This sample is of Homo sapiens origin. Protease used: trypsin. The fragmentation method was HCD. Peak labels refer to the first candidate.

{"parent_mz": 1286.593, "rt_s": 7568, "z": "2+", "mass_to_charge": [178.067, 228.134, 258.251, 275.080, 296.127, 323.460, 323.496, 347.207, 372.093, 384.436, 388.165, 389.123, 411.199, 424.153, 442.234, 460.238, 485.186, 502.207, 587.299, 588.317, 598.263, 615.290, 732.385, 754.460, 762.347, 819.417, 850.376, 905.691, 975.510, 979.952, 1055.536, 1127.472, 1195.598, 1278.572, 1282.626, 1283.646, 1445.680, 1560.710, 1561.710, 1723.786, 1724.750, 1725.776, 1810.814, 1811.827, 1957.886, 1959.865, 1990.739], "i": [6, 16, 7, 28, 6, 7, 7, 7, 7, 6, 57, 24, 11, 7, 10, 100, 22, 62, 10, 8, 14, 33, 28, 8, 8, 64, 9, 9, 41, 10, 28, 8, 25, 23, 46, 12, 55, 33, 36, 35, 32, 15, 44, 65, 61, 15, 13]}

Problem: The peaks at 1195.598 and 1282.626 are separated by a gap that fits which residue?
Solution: The residue matching the gap of 87.028 is serine (S), residue mass 87.032.

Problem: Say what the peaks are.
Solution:
460.238	y4+
732.385	y7+
819.417	y8+
975.510	y10+
1195.598	y12+
1282.626	y13+
1445.680	y14+
1560.710	y15+
1723.786	y16+
1810.814	y17+
1957.886	y18+
228.134	b2+
388.165	b3+
502.207	b4+
615.290	b5+
762.347	b6+
1127.472	b9+
442.234	y4-H2O+
485.186	b4-NH3+
598.263	b5-NH3+
587.299	a5+
275.080	int(NC[Carbamidomethyl])
389.123	int(NC[Carbamidomethyl]N)
1561.710	y15+ iso1
1811.827	y17+ iso1

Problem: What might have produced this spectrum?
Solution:
  INC[Carbamidomethyl]NIFSYDYSGYGVSSGKPSEK	99%

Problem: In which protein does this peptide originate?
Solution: Alpha/beta hydrolase domain-containing protein 17C (ABHD17C, Q6PCB6), residues 159 to 181.